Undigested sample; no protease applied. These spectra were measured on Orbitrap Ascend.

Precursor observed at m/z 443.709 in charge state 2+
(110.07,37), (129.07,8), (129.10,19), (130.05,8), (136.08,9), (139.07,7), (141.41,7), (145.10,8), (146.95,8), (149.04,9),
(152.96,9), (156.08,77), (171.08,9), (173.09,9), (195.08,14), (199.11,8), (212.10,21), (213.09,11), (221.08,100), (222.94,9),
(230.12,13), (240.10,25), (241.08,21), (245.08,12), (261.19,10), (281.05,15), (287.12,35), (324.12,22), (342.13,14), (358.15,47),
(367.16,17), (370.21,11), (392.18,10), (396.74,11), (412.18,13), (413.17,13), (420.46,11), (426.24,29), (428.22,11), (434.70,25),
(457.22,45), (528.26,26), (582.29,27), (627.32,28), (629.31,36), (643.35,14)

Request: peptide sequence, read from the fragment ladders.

Given a precursor m/z of 443.709 and a charge of 2+, the neutral mass equals 885.403 Da.

We read the y series from the C-terminus, starting from water plus a proton (19.018):
y1 156.08: +137.06 = H
y2 287.12: +131.04 = M
y3 358.15: +71.03 = A
y4 457.22: +99.07 = V
y5 528.26: +71.04 = A
y6 629.31: +101.05 = T
Step from the final y ion to the whole peptide (MH+): 257.10 = possibly A + W, or E + Q

Combined: [257.10]TAVAMH. These steps give only the mass of each gap.

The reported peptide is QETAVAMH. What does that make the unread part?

- QE: calculated 257.101, observed 257.10
Its calculated mass is 885.401 Da, and the precursor gives 885.403.

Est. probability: 99%
Ion assignments: {"156.08": "y1+", "287.12": "y2+", "358.15": "y3+", "457.22": "y4+", "528.26": "y5+", "629.31": "y6+", "240.10": "b2-H2O+", "241.08": "b2-NH3+", "342.13": "b3-NH3+", "412.18": "b4-H2O+", "413.17": "b4-NH3+", "582.29": "b6-H2O+", "230.12": "a2+", "434.70": "precursor-H2O++", "145.10": "int TA-CO", "173.09": "int TA", "110.07": "H immonium"}